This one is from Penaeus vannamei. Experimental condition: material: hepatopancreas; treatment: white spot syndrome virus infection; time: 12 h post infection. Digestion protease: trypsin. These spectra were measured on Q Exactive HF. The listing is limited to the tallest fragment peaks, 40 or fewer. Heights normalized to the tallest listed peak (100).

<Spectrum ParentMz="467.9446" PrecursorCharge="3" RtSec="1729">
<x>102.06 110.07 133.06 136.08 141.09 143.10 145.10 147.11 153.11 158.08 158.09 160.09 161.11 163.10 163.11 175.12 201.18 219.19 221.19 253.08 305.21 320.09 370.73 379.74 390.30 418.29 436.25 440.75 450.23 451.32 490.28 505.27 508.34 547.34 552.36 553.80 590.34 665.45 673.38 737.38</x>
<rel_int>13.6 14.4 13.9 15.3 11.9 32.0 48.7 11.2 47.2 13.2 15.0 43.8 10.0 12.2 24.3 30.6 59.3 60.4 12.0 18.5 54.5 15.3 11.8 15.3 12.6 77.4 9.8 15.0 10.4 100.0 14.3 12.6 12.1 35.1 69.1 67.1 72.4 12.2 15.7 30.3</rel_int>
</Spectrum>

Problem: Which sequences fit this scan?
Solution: [iTRAQ8plex]-IGDM[Oxidation]ITK[iTRAQ8plex]
Probability correct: 99%
Runners-up: none

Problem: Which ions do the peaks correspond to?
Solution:
305.21 → tag ion
320.09 → int(GDM[Oxidation])
390.30 → a1
418.29 → b1
451.32 → y1
552.36 → y2
590.34 → b3
665.45 → y3
737.38 → b4